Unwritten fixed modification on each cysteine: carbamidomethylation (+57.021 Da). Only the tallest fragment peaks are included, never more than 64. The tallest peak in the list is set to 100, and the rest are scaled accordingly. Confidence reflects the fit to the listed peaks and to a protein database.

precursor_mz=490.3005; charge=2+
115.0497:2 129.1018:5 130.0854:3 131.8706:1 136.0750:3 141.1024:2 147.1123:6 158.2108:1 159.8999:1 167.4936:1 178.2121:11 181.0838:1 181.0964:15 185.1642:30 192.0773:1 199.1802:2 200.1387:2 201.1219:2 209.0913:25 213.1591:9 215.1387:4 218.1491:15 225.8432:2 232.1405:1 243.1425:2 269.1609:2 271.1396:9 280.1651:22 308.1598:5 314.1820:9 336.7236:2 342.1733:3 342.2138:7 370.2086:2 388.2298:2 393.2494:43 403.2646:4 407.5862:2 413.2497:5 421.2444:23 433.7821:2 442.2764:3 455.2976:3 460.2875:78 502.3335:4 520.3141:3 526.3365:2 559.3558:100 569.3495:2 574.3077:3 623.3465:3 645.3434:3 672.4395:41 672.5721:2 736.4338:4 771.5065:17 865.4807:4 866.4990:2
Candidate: (-17.03)-QPVIVK(+114.04)AK, 99%
PTMs: cyclisation to pyroglutamate on the N-terminus and a diglycine remnant of ubiquitin on K6
Elemental formula: C45H78N12O12
Monoisotopic mass: 978.5862 Da
Error: +0.2 ppm
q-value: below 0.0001
Protein's organism: Homo sapiens
Precursor neutral mass: 978.586 Da
Stretches of unproven order: Q1-P2
Ion assignments: 147.1123 -> y1, 218.1491 -> y2, 460.2875 -> y3, 559.3558 -> y4, 672.4395 -> y5, 336.7236 -> y5++, 771.5065 -> y6, 209.0913 -> b2, 308.1598 -> b3, 421.2444 -> b4, 520.3141 -> b5, 129.1018 -> y1-H2O, 130.0854 -> y1-NH3, 200.1387 -> y2-H2O, 201.1219 -> y2-NH3, 442.2764 -> y3-H2O, 181.0964 -> a2, 280.1651 -> a3, 393.2494 -> a4, 185.1642 -> internal-VI-CO, 213.1591 -> internal-VI, 314.1820 -> internal-K(+114.04)A, 342.2138 -> internal-VK(+114.04), 413.2497 -> internal-VK(+114.04)A, 455.2976 -> internal-IVK(+114.04), 526.3365 -> internal-IVK(+114.04)A

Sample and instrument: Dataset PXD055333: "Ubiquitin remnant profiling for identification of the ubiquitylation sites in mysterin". The specimen is from Homo sapiens. Sample conditions: strain: HEK293T; material: cells; genotype: mysterin RING finger and RZ finger mutant (H4014N/H4509A) overexpression; extract: K-ε-GG ubiquitin remnant peptide enrichment. Protease for the digest: trypsin. MS/MS on Orbitrap Fusion Lumos, fragmentation by HCD.